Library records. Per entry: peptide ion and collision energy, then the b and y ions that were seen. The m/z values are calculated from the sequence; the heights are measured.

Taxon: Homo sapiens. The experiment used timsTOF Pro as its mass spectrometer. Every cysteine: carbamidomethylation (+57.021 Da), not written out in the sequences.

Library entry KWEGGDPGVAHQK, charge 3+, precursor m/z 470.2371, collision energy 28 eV
631.799[100] "b12++";483.267[93] "y4+";558.267[81] "b5+";736.410[67] "y7+";582.336[65] "y5+"
673.294[63] "b6+";639.357[38] "y6+";337.151[37] "b6++";444.224[33] "b3+";412.230[30] "y3+"

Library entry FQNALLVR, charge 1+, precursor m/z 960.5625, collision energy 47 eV
390.177[100] "b3+";461.214[94] "b4+";571.393[87] "y5+";387.271[76] "y3+";786.451[72] "b7+"
574.298[67] "b5+"

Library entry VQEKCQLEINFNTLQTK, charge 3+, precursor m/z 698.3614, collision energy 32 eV
489.303[100] "y4+";973.986[85] "b16++";851.462[81] "y7+";695.345[81] "b11++";508.247[80] "b8++"
724.891[77] "y12++";228.134[69] "b2+";1207.632[69] "y10+";704.394[62] "y6+";1320.716[59] "y11+"
645.302[52] "b5+";590.351[48] "y5+";376.219[42] "y3+";1078.589[37] "y9+";965.505[33] "y8+"
1015.488[27] "b8+";997.504[19] "y16++";243.140[10] "b4++"

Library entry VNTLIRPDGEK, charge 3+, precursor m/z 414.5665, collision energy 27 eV
464.267[100] "y8++";333.177[89] "y3+";545.257[85] "y5+";571.812[73] "y10++";701.358[73] "y6+"
814.442[52] "y7+";1028.573[42] "y9+";927.526[31] "y8+"

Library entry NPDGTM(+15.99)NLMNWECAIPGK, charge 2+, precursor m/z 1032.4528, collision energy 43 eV
301.187[100] "y3+";990.402[61] "b9+";1104.445[61] "b10+";414.271[60] "y4+";1205.544[48] "y10+"
960.461[46] "y8+";485.199[43] "b5+";1074.504[33] "y9+"

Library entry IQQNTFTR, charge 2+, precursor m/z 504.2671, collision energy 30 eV
766.384[100] "y6+";638.326[44] "y5+";894.443[29] "y7+";524.283[22] "y4+";423.235[17] "y3+"
276.167[8] "y2+";370.208[4] "b3+";242.150[3] "b2+";732.367[3] "b6+";833.415[2] "b7+"
484.251[1] "b4+";585.299[1] "b5+"

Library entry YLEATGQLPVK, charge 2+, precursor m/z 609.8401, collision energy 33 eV
942.525[100] "y9+";742.446[54] "y7+";246.181[50] "y2+";1055.609[47] "y10+";343.234[40] "y3+"
456.318[39] "y4+";406.197[37] "b3+";584.377[35] "y5+";813.483[16] "y8+";641.398[4] "y6+"

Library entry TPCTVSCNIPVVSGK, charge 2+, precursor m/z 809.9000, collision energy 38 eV
586.356[100] "y6+";1060.546[52] "y10+";291.166[36] "y3+";559.254[34] "b5+";973.514[33] "y9+"
920.360[27] "b8+";813.483[22] "y8+";1033.444[20] "b9+";359.138[20] "b3+";806.317[18] "b7+"
1415.666[18] "b13+";460.186[18] "b4+";204.134[16] "y2+";390.235[14] "y4+";1260.662[14] "y12+"
1328.634[13] "b12+";1159.614[13] "y11+";699.440[13] "y7+";646.286[12] "b6+";1229.565[12] "b11+"
1420.692[8] "y13+";489.303[7] "y5+"

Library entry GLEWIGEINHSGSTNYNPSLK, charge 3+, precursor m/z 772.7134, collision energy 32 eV
652.815[100] "y12++";486.235[79] "b4+";766.379[73] "y14++";859.411[64] "y16++";558.325[56] "y5+"
898.467[54] "b8+";1073.514[48] "y19++";915.953[45] "y17++";599.319[41] "b5+";1008.992[38] "y18++"
1080.532[37] "y10+";785.383[27] "b7+"

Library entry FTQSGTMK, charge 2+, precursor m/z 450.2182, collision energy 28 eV
523.254[100] "y5+";752.361[89] "y7+";436.222[35] "y4+";651.313[34] "y6+";278.153[28] "y2+"
379.201[28] "y3+"

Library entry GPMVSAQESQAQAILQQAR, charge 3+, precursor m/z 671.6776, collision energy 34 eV
671.318[100] "b7+";615.357[95] "y5+";374.215[78] "y3+";1015.451[72] "b10+";728.441[60] "y6+"
799.478[43] "y7+";1214.547[41] "b12+";385.190[25] "b4+"

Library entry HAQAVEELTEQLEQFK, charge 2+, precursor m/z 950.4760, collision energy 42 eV
507.267[100] "b5+";408.199[96] "b4+";422.240[83] "y3+";551.282[82] "y4+";792.425[79] "y6+"
878.437[63] "b8+";1563.790[60] "y13+";294.181[57] "y2+";636.310[51] "b6+";1393.685[49] "y11+"
209.103[47] "b2+";337.162[39] "b3+";1492.753[37] "y12+";765.353[35] "b7+";1022.515[35] "y8+"
979.484[34] "b9+";1236.585[28] "b11+";1135.599[23] "y9+";921.468[21] "y7+";1478.712[17] "b13+"
1264.642[16] "y10+";664.366[16] "y5+";1108.527[11] "b10+"

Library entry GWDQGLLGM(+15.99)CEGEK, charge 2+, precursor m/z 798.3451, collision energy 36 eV
244.108[100] "b2+";770.383[68] "b7+";939.391[68] "y8+";826.307[63] "y7+";1052.475[62] "y9+"
657.299[58] "b6+";769.286[55] "y6+";622.250[49] "y5+";544.215[45] "b5+";974.440[43] "b9+"
1109.497[39] "y10+";1263.513[37] "b11+";359.135[36] "b3+";827.405[8] "b8+"